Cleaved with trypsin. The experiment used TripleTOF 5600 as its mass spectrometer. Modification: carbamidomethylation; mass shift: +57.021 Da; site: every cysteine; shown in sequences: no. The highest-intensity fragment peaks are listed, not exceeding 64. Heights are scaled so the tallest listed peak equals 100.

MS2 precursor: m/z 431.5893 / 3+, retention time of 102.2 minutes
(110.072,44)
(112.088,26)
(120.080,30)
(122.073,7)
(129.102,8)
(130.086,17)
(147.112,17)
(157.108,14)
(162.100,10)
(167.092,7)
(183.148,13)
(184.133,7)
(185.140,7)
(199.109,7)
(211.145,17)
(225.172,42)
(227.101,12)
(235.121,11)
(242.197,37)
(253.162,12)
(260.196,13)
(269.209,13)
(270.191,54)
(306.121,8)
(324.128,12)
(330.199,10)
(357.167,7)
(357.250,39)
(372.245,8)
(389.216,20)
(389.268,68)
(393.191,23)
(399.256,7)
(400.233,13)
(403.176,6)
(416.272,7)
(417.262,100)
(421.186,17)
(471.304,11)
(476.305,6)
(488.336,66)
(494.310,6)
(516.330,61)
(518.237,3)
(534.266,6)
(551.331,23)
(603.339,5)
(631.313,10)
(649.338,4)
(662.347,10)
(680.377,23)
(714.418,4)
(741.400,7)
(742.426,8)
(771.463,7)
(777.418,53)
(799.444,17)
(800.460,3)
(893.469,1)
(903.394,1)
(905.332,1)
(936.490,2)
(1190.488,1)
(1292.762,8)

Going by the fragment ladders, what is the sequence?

Taking the precursor at m/z 431.5893 with its charge of 3+, we get a neutral mass of 1291.746 Da.

We read the y series from the C-terminus, starting from water plus a proton (19.018):
y1 147.112: +128.094 = K
y2 260.196: +113.084 = L/I
y3 357.250: +97.054 = P
y4 494.310: +137.060 = H
y5 551.331: +57.021 = G
y6 680.377: +129.046 = E
y7 777.418: +97.041 = P
Gap between the last y ion and the whole peptide (MH+): 515.34 = a gap of unknown composition

Stepping through the b ions from the N-terminus, beginning from a proton (1.007):
b2 270.191: +269.184 = a mass that would fit L/I + R
b3 417.262: +147.071 = F
b4 516.330: +99.068 = V
b6 742.426: +226.096 = a mass that would fit E + P
b7 799.444: +57.018 = G
b8 936.490: +137.046 = H
The whole peptide (MH+ - H2O) lies 338.25 above the last b ion, matching a gap of unknown composition

The steps fix (269.184 Da)FVPEGHPLK, where a mass stands for residues that they leave open. Any L could be I.

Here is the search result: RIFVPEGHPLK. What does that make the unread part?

RI weighs 269.185, for the gap of 269.184.
Peptide mass: 1291.740 Da (calculated).

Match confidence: very high
Matched peaks:
| m/z | ion |
|---|---|
| 147.112 | y(1) |
| 260.196 | y(2) |
| 357.250 | y(3) |
| 494.310 | y(4) |
| 551.331 | y(5) |
| 680.377 | y(6) |
| 777.418 | y(7) |
| 389.216 | y(7)++ |
| 270.191 | b(2) |
| 417.262 | b(3) |
| 516.330 | b(4) |
| 742.426 | b(6) |
| 799.444 | b(7) |
| 400.233 | b(7)++ |
| 936.490 | b(8) |
| 129.102 | y(1)-H2O |
| 130.086 | y(1)-NH3 |
| 253.162 | b(2)-NH3 |
| 399.256 | b(3)-H2O |
| 242.197 | a(2) |
| 389.268 | a(3) |
| 488.336 | a(4) |
| 183.148 | int(PL-CO) |
| 199.109 | int(PE-CO) |
| 211.145 | int(PL) |
| 227.101 | int(PE) |
| 235.121 | int(HP) |
| 306.121 | int(EGH-H2O) |
| 324.128 | int(EGH) |
| 421.186 | int(PEGH) |
| 518.237 | int(PEGHP) |
| 110.072 | immonium H |
| 112.088 | immonium R-NH3 |
| 120.080 | immonium F |